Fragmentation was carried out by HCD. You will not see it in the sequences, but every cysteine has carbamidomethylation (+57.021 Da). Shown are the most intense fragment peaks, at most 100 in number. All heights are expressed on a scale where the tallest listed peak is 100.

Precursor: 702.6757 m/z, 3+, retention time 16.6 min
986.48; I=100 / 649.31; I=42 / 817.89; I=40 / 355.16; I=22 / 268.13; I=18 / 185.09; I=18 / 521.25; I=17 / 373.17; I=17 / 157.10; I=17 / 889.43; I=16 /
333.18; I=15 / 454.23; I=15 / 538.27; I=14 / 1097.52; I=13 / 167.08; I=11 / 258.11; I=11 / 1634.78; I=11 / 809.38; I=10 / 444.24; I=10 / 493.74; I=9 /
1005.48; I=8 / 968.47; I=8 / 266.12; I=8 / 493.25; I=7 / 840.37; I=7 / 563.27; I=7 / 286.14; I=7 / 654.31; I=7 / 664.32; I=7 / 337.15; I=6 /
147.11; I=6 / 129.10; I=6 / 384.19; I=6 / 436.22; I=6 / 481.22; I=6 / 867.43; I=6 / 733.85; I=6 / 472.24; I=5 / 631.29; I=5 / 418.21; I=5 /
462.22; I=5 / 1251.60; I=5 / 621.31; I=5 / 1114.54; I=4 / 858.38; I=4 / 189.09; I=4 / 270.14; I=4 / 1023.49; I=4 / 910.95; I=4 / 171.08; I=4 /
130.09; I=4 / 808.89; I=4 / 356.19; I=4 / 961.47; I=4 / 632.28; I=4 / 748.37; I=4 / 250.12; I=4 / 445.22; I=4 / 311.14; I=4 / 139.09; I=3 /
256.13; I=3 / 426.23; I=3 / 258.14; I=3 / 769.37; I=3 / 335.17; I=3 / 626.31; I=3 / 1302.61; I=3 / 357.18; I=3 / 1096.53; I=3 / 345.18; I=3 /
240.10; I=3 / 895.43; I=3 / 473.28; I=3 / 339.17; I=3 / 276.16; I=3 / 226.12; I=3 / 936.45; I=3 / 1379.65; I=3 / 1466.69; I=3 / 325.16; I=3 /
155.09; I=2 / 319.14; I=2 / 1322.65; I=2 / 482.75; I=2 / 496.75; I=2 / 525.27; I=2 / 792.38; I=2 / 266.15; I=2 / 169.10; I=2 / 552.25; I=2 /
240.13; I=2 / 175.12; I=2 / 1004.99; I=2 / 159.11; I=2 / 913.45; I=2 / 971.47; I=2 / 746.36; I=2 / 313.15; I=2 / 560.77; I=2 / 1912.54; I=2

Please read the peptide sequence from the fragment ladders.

The precursor has m/z 702.6757 and charge 3+, which gives a neutral mass of 2105.005 Da.

y ladder as read from the C-terminus, with water plus a proton (19.018) as the base:
y1 147.11: +128.09 = K
y2 276.16: +129.05 = E
y3 333.18: +57.02 = G
y4 462.22: +129.04 = E
y5 563.27: +101.05 = T
y6 664.32: +101.05 = T
y7 792.38: +128.06 = Q
y8 889.43: +97.05 = P
y9 986.48: +97.05 = P
y10 1114.54: +128.06 = Q
y11 1251.60: +137.06 = H
y12 1322.65: +71.05 = A
y14 1466.69: +144.04 = a gap that fits G + S (order open)
y16 1634.78: +168.09 = a gap that fits A + P (order open)
Subtracting the last y ion from MH+: 471.23 = a gap that this step does not resolve

b series | from N-terminus | start H+ (1.007):
b2 185.09: +184.08 = a gap that fits P + S (order open)
b3 286.14: +101.05 = T
b4 373.17: +87.03 = S
b5 472.24: +99.07 = V

Combined: <184.08>TSV<168.09><144.04>AHQPPQTTEGEK. These steps give only the mass of each gap.

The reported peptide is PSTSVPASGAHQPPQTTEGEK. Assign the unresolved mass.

Gap 184.08 -> PS (184.085)
Gap 168.09 -> PA (168.090)
Gap 144.04 -> SG (144.053)
The peptide's calculated mass is 2105.003 Da.

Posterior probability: 0.99
Peak labels: 986.48 is y(9), 649.31 is b(14)-NH3^2+, 817.89 is y(16)^2+, 355.16 is b(4)-H2O, 268.13 is b(3)-H2O, 185.09 is b(2), 521.25 is int PASGAH, 373.17 is b(4), 157.10 is a(2), 889.43 is y(8), 333.18 is y(3), 454.23 is b(5)-H2O, 1097.52 is y(10)-NH3, 167.08 is b(2)-H2O, 1634.78 is y(16), 809.38 is y(16)-NH3^2+, 444.24 is a(5), 493.74 is y(9)^2+, 968.47 is y(9)-H2O, 266.12 is int HQ, 563.27 is y(5), 286.14 is b(3), 654.31 is int PPQTTE, 664.32 is y(6), 147.11 is y(1), 129.10 is y(1)-H2O, 384.19 is int PASGA, 867.43 is y(17)^2+, 733.85 is y(14)^2+, 472.24 is b(5), 462.22 is y(4), 1251.60 is y(11), 1114.54 is y(10), 189.09 is int ST, 910.95 is y(18)^2+, 171.08 is int ST-H2O, 130.09 is y(1)-NH3, 808.89 is y(16)-H2O^2+, 961.47 is y(19)^2+, 445.22 is y(8)^2+, 256.13 is int PAS, 258.14 is a(3), 769.37 is y(15)^2+, 626.31 is y(11)^2+, 1096.53 is y(10)-H2O, 345.18 is a(4), 276.16 is y(2), 226.12 is int QP, 1379.65 is y(13), 1466.69 is y(14), 1322.65 is y(12), 496.75 is b(11)^2+, 525.27 is int PPQTT, 792.38 is y(7), 169.10 is int PA, 1004.99 is y(20)^2+, 313.15 is int PASG, 560.77 is b(12)^2+